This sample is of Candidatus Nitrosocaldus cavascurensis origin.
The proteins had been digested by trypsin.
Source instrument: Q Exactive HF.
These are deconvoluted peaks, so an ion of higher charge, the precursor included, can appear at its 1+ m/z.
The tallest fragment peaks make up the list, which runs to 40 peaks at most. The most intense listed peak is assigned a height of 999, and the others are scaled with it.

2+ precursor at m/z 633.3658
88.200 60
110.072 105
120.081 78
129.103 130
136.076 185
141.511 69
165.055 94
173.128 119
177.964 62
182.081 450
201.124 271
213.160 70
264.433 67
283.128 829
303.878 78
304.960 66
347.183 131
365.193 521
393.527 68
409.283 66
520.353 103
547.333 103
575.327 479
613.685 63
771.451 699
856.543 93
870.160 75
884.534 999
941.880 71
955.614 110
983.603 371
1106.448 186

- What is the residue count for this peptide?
  Length: 11 residues.

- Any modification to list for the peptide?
  Negative.

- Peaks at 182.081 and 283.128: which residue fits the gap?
  The step is 101.047; threonine (T) has residue mass 101.048 and matches it.

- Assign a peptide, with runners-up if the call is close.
  NLHPIPVIVTY, probability 0.99

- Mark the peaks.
  110.07 -> imm. H, 136.08 -> imm. Y, 173.13 -> int. VT-CO, 182.08 -> y1, 201.12 -> int. VT, 213.16 -> int. VI, 283.13 -> y2, 347.18 -> b3-H2O, 365.19 -> b3, 409.28 -> int. PVIV, 520.35 -> int. PIPVI, 547.33 -> a5, 575.33 -> b5, 771.45 -> b7, 856.54 -> a8, 884.53 -> b8, 955.61 -> a9, 983.60 -> b9